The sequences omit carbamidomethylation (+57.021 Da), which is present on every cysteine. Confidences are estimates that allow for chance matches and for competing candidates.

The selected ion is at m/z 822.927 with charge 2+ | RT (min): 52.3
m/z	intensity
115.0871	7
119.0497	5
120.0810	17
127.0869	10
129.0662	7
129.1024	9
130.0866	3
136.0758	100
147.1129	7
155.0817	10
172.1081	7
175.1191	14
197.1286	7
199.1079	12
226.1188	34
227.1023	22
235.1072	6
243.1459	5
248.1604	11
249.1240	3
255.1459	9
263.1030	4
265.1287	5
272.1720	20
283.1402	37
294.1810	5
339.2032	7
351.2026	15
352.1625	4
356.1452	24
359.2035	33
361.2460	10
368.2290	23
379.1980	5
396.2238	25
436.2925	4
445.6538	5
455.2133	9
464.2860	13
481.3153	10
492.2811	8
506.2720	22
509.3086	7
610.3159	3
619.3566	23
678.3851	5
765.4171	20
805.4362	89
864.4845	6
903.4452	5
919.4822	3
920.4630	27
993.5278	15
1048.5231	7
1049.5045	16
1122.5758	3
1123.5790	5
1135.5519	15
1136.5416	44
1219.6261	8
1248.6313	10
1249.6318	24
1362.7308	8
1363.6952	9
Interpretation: GPQILSEN[Deamidated]WLFSPR, 0.99
Calculated mass: 1643.8308 Da | Share of listed intensity explained: 56% | Source protein: Uncharacterized protein C11orf42 (C11orf42, Q8N5U0) | Residues: 285-298
Fragment ions: 120.0810 = imm(F), 127.0869 = a2, 155.0817 = b2, 175.1191 = y1, 226.1188 = internal PQ, 235.1072 = internal FS, 255.1459 = a3, 265.1287 = b3-H2O, 272.1720 = y2, 283.1402 = b3, 339.2032 = internal PQI, 359.2035 = y3, 368.2290 = a4, 379.1980 = b4-NH3, 396.2238 = b4, 481.3153 = a5, 492.2811 = b5-NH3, 506.2720 = y4, 509.3086 = b5, 619.3566 = y5, 805.4362 = y6, 903.4452 = y7-NH3, 920.4630 = y7, 1049.5045 = y8, 1136.5416 = y9, 1249.6318 = y10

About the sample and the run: The sample was taken from Homo sapiens. Proteins were cut into peptides with trypsin. The experiment used HCD for fragmentation.